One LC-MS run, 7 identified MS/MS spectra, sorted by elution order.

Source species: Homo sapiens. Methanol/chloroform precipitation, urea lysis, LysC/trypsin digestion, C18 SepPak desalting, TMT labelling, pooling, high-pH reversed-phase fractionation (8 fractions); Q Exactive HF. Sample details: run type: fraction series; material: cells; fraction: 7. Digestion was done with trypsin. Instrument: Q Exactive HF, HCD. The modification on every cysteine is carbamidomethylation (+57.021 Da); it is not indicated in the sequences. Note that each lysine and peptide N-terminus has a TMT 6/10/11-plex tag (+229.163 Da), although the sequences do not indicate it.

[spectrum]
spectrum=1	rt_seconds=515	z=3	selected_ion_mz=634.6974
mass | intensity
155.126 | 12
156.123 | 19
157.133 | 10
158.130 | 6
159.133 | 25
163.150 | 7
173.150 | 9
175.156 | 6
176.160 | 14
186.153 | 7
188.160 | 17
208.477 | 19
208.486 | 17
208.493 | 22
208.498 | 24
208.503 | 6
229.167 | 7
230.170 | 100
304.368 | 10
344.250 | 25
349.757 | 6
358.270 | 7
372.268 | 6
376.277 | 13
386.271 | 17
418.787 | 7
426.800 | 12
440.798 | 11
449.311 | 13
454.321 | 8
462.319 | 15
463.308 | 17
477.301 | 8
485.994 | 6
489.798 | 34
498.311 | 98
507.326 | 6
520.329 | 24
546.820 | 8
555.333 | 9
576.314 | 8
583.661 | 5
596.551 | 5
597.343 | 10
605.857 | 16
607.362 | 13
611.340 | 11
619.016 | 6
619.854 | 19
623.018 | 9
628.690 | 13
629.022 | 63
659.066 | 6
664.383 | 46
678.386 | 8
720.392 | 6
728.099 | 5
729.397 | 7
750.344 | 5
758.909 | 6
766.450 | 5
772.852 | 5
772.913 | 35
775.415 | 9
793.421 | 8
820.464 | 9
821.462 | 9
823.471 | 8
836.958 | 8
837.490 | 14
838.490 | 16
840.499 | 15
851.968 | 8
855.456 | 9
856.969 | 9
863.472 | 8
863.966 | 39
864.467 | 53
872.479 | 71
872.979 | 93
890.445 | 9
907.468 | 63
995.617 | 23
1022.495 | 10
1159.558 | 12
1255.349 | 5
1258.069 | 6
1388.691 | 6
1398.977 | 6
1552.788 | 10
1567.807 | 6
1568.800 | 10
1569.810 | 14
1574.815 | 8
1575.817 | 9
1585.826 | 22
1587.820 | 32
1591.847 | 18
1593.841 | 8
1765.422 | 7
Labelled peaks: 230.170 = whole tag | 498.311 = b4(2+) | 907.468 = y7 | 629.022 = precursor-17(3+) | 664.383 = y5 | 489.798 = b4-17(2+) | 520.329 = y3 | 995.617 = b4 | 619.854 = b6(2+) | 463.308 = y2 | 386.271 = b1 | 376.277 = y1 | 628.690 = precursor-18(3+) | 607.362 = y4 | 1159.558 = y9 | 611.340 = b6-17(2+) | 440.798 = b3(2+) | 1022.495 = y8 | 890.445 = y7-17 | 775.415 = y6-18 | 555.333 = b5(2+) | 546.820 = b5-17(2+) | 793.421 = y6 | 372.268 = b2(2+) | 720.392 = b9(2+) | 758.909 = y10(2+)
Peptide: RKHDNEGSGSK, probability 0.99

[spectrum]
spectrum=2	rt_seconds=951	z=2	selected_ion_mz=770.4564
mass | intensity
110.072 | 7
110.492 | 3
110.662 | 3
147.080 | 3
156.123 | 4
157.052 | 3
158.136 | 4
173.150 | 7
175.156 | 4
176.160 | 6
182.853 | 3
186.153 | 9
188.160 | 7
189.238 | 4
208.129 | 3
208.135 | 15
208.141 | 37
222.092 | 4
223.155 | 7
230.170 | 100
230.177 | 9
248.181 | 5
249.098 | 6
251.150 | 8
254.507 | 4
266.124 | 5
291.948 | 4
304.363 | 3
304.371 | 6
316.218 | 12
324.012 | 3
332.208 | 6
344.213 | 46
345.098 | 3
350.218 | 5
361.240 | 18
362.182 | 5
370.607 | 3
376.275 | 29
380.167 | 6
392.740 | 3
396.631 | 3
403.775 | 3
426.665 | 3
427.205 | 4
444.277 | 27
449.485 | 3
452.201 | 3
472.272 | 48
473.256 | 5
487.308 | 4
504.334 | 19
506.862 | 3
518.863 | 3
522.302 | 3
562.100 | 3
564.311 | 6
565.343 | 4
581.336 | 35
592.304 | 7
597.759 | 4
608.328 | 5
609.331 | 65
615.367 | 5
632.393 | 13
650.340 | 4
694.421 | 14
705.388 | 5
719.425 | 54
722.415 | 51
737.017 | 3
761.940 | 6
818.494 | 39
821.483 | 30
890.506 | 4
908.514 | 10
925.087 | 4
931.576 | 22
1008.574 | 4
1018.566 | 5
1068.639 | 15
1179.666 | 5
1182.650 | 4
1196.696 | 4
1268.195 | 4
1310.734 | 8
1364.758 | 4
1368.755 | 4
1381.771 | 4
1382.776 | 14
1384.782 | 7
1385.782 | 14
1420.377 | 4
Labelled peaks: 230.170 = whole tag | 609.331 = b3 | 719.425 = y4 | 722.415 = b4 | 472.272 = b2 | 344.213 = b1 | 818.494 = y5 | 581.336 = a3 | 821.483 = b5 | 376.275 = y1 | 444.277 = a2 | 931.576 = y6 | 504.334 = y2 | 1068.639 = y7 | 694.421 = a4 | 632.393 = y3 | 316.218 = a1 | 908.514 = b6 | 251.150 = int. HL | 592.304 = b3-17 | 223.155 = int. HL-28 | 110.072 = imm H | 761.940 = precursor-17(2+) | 1179.666 = y8-17 | 1018.566 = b7-18 | 266.124 = int. QH | 705.388 = b4-17 | 615.367 = y3-17 | 350.218 = int. HLV | 1196.696 = y8 | 487.308 = y2-17 | 890.506 = b6-18
Peptide: NQHLVSQQK, probability 0.99

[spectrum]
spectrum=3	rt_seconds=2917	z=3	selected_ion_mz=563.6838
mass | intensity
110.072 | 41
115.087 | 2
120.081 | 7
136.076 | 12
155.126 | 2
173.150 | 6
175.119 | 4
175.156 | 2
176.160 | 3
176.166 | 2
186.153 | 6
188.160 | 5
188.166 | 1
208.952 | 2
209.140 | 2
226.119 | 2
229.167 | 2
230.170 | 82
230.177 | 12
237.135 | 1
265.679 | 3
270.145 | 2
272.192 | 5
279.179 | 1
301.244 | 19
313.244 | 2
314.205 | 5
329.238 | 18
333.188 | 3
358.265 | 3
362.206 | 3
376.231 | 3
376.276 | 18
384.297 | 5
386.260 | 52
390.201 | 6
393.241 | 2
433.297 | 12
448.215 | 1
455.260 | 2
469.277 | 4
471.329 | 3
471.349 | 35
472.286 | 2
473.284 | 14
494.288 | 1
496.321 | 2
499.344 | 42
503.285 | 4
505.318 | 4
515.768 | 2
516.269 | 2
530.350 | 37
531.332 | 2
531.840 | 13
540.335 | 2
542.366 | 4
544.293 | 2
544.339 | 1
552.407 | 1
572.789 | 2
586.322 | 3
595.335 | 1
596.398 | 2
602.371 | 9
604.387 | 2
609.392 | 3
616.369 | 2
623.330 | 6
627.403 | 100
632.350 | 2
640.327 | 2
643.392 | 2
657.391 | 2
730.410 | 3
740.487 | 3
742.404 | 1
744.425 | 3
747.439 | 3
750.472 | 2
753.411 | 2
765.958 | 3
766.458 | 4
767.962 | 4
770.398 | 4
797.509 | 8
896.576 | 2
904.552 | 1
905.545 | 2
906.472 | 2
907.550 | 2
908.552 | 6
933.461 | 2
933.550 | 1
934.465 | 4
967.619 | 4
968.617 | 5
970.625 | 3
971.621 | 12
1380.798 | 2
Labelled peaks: 230.170 = whole tag | 376.276 = y1 | 602.371 = y3 | 390.201 = b1 | 505.318 = y2 | 503.285 = b2 | 358.265 = y1-18 | 730.410 = b4 | 362.206 = a1 | 616.369 = b3 | 657.391 = b7(2+) | 544.339 = b5(2+)
Peptide: CLLNKPEK, probability 0.90
Likely also present: VGLPPGK (2+, m/z 563.37): 386.260 = b2 | 433.297 = y2 | 499.344 = b3 | 530.350 = y3 | 596.398 = b4 | 627.403 = y4 | 740.487 = y5 | 750.472 = b6 | 797.509 = y6

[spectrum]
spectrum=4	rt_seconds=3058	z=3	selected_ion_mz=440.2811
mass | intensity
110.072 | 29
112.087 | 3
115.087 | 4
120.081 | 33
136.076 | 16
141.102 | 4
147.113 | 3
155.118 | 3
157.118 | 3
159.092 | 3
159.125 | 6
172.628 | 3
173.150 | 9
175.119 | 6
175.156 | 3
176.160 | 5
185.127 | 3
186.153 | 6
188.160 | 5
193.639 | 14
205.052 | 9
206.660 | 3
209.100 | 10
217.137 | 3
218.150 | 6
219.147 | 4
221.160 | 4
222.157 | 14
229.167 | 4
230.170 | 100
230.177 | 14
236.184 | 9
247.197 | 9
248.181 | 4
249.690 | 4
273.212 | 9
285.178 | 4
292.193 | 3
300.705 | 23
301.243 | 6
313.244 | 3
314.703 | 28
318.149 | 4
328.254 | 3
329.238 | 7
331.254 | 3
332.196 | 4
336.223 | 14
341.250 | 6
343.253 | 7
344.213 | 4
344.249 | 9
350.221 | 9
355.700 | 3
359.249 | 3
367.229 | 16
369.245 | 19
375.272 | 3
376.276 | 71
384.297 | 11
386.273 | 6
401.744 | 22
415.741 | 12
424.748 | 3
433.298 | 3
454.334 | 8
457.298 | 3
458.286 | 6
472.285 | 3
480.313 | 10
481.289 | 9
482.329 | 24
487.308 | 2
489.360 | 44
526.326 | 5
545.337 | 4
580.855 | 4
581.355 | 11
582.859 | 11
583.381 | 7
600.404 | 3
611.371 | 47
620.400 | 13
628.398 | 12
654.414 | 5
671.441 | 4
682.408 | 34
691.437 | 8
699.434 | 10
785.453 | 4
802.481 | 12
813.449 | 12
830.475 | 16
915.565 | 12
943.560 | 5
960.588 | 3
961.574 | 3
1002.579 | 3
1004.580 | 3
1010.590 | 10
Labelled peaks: 230.170 = whole tag | 376.276 = y1 | 611.371 = b3-17 | 489.360 = y2 | 682.408 = b4-17 | 314.703 = b3(2+) | 482.329 = b2-17 | 830.475 = b5 | 193.639 = b1(2+) | 620.400 = y3 | 628.398 = b3 | 802.481 = a5 | 415.741 = b5(2+) | 813.449 = b5-17 | 915.565 = a6 | 699.434 = b4 | 350.221 = b4(2+) | 691.437 = y4 | 386.273 = b1 | 943.560 = b6 | 671.441 = a4 | 112.087 = imm R-17 | 600.404 = a3 | 359.249 = y1-17 | 472.285 = b6(2+)
Peptide: RLEAMLK, probability 0.99

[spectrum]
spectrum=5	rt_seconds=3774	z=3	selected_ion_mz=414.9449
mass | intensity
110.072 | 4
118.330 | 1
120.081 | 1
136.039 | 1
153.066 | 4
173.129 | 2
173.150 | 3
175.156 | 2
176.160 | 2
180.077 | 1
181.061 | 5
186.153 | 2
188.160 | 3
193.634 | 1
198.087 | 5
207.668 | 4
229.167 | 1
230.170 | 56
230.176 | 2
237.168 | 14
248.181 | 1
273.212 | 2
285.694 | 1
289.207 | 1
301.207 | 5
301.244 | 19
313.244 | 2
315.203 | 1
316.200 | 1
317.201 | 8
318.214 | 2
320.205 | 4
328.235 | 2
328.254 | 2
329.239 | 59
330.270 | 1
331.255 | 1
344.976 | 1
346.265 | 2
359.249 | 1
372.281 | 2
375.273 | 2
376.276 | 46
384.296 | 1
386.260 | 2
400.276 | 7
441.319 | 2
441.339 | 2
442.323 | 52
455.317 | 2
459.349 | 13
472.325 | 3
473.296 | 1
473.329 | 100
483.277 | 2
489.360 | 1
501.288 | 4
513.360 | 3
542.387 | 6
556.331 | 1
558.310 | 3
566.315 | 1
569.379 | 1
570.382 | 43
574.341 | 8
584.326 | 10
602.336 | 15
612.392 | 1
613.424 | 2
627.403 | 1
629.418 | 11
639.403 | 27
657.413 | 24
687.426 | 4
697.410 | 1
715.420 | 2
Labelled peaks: 473.329 = y2 | 329.239 = b1 | 230.170 = whole tag | 442.323 = b2 | 376.276 = y1 | 570.382 = b3 | 639.403 = b4-18 | 657.413 = b4 | 301.244 = a1 | 237.168 = y2(2+) | 629.418 = a4 | 542.387 = a3 | 455.317 = y2-18 | 359.249 = y1-17
Peptide: VIQSLPK, probability 0.99

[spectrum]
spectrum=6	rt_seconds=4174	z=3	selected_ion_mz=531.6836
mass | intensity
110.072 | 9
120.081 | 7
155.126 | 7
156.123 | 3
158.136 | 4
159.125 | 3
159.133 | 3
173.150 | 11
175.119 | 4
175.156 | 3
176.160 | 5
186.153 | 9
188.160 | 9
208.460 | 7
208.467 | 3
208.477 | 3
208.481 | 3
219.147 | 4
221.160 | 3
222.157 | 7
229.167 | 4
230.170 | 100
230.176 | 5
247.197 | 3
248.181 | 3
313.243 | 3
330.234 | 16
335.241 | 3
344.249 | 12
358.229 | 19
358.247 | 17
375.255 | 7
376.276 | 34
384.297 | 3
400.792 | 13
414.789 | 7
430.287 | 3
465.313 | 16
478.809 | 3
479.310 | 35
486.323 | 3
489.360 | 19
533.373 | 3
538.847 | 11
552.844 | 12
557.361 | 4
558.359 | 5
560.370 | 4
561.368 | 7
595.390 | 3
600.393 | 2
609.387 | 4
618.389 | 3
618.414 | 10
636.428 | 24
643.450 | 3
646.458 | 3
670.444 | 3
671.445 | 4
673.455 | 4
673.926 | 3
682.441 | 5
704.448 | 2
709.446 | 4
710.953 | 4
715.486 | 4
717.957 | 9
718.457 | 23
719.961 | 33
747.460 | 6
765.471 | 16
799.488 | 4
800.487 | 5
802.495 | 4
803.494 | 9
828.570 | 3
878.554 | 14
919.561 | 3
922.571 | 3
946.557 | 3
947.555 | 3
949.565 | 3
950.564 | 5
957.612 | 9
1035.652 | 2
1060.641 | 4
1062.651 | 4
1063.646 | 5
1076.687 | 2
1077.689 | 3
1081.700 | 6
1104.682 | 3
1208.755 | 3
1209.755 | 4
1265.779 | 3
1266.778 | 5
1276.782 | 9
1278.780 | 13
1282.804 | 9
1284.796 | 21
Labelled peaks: 230.170 = whole tag | 479.310 = b4(2+) | 376.276 = y1 | 636.428 = y3 | 489.360 = y2 | 358.229 = b1 | 358.247 = b2(2+) | 330.234 = a1 | 765.471 = y4 | 878.554 = y5 | 552.844 = b5(2+) | 618.414 = y6(2+) | 957.612 = b4 | 414.789 = b3(2+) | 120.081 = imm F | 747.460 = y4-18 | 609.387 = b6(2+) | 715.486 = b2 | 1077.689 = a5+i | 1104.682 = b5 | 828.570 = b3 | 1076.687 = a5 | 600.393 = int. KLE
Peptide: QKLEFLK, probability 0.99

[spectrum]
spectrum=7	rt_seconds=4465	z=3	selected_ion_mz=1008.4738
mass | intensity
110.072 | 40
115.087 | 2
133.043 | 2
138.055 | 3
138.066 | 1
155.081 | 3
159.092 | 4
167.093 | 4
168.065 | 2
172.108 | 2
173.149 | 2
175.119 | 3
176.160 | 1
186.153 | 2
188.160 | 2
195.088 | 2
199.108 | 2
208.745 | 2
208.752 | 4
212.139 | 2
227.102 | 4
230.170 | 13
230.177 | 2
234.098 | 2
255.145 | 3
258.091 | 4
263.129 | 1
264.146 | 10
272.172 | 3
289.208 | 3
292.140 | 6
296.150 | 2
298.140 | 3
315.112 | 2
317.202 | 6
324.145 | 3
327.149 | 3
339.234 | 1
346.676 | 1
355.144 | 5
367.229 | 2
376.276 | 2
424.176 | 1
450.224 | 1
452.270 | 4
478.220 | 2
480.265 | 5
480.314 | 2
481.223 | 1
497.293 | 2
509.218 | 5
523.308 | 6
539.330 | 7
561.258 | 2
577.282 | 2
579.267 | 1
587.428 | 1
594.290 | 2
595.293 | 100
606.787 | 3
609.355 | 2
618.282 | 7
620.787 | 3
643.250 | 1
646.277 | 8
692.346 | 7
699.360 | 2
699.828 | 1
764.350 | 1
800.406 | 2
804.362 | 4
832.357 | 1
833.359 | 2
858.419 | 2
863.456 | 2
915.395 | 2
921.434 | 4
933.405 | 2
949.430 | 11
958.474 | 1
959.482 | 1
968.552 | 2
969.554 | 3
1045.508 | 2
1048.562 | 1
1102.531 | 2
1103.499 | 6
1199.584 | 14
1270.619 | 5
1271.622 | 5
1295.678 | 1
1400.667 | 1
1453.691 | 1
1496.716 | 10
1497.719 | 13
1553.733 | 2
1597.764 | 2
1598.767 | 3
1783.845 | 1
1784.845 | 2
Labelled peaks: 595.293 = b3 | 110.072 = imm H | 1199.584 = y12 | 1497.719 = y15+i | 230.170 = whole tag | 949.430 = b6 | 1496.716 = y15 | 646.277 = int. PPCPGH | 539.330 = y5 | 692.346 = b4 | 1103.499 = b8 | 317.202 = b1 | 292.140 = int. PGH | 480.265 = b2 | 1271.622 = y13+i | 355.144 = int. PPC | 509.218 = int. PPCPG | 1270.619 = y13 | 227.102 = int. PE | 159.092 = imm W | 452.270 = a2 | 167.093 = int. GH-28 | 921.434 = a6 | 258.091 = int. PC | 324.145 = int. HW | 620.787 = b9(2+) | 255.145 = y2-17 | 272.172 = y2 | 289.208 = a1 | 1598.767 = y16+i | 298.140 = int. PEA | 175.119 = y1 | 155.081 = int. PG | 699.360 = y6 | 1597.764 = y16 | 296.150 = int. HW-28 | 195.088 = int. GH | 1045.508 = y10 | 199.108 = int. TP | 577.282 = b3-18 | 478.220 = int. PGHW | 800.406 = y7 | 1102.531 = y11 | 133.043 = imm C(cam) | 1784.845 = y17+i | 315.112 = int. CPG | 579.267 = int. PGHWT | 1783.845 = y17 | 959.482 = y9+i | 958.474 = y9 | 764.350 = b11(2+)
Peptide: SYDPPCPGHWTPEAPGSGTTCPGLPR, probability 0.99